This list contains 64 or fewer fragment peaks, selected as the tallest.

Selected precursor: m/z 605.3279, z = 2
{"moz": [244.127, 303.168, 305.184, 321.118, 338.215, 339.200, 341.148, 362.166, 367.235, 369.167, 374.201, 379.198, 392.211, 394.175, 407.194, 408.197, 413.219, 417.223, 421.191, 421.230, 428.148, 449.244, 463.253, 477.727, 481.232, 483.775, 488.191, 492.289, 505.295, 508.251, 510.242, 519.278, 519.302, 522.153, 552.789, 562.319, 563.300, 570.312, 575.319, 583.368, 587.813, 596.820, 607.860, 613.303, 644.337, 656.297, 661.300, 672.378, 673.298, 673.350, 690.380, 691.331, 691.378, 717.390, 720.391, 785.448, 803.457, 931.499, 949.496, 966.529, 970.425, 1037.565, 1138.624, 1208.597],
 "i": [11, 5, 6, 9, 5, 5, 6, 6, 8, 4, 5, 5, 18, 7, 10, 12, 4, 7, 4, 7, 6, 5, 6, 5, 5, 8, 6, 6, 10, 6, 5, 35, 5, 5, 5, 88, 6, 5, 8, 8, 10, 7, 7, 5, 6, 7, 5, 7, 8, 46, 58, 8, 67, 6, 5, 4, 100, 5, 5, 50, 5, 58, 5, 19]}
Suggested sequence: ATAYIQGLSSAK
How sure: secure
Mods: none | Error: +0.9 ppm | Share of listed intensity explained: 62% | Bonds covered: 9 of 11 | Organism: Caulobacter vibrioides | Measured neutral mass: 1208.641 Da | Order taken from the database: S10-K12
Marked peaks: b3 (244.127), y3 (305.184), y4-H2O (374.201), a4 (379.198), y4 (392.211), b4 (407.194), int. TAYI (449.244), y9²⁺ (483.775), y5 (505.295), y10²⁺ (519.278), y6 (562.319), p-NH3²⁺ (596.820), y7-H2O (672.378), y7-NH3 (673.350), y7 (690.380), y8-H2O (785.448), y8 (803.457), y9-NH3 (949.496), y9 (966.529), y10 (1037.565), y11 (1138.624)

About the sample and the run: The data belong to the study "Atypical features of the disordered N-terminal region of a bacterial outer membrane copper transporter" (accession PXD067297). Sample organism: Caulobacter vibrioides NA1000. Sample conditions: strain: NA1000; medium: PYE. Protease used: trypsin. Measured on timsTOF Pro.